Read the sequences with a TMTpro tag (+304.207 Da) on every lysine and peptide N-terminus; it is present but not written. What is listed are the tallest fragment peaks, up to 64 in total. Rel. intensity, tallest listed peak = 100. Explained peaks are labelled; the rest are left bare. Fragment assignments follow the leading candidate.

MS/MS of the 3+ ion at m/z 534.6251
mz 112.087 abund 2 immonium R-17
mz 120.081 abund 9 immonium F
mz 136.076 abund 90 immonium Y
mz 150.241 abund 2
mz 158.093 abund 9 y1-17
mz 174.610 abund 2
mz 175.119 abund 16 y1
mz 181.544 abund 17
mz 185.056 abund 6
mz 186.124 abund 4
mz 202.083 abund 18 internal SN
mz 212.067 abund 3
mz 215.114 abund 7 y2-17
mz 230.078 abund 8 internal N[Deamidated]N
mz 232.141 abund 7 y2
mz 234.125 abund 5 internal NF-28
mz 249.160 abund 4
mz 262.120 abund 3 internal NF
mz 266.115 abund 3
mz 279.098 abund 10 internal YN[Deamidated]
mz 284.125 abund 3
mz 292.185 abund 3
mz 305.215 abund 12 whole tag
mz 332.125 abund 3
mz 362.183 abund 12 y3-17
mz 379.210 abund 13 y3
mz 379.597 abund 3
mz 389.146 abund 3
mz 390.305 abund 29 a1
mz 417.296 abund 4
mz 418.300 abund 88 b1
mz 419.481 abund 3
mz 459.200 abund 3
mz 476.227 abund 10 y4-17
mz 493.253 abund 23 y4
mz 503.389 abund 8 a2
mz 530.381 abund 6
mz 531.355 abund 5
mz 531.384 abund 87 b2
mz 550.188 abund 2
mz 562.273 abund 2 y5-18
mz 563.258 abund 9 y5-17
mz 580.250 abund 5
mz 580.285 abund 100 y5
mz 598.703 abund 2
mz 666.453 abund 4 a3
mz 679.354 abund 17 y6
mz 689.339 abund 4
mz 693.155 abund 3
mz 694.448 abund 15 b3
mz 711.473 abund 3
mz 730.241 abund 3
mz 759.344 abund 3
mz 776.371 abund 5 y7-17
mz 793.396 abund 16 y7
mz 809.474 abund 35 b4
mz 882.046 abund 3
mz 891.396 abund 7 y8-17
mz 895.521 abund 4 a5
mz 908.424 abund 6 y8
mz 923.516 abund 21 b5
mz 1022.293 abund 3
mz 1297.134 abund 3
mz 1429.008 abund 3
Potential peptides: {"LLYN[Deamidated]NVSNFGR": 0.99}
Modifications: deamidation on N4; Molecular formula: C66[13C]7H113N17[15N]2O21; Theoretical neutral mass: 1600.8534 Da; Precursor error: +0.0 ppm; Intensity explained: 86%; Backbone bonds with an ion: 10 of 10; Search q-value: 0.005; Measured neutral mass: 1600.853 Da

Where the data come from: The sample comes from Mus musculus. Sample details: strain: Ts65Dn x B6C3F1 offspring; material: cerebral cortex synaptic fraction; extract: Triton-insoluble synaptic fraction. The protease here was trypsin. The peptides were measured on Orbitrap Fusion.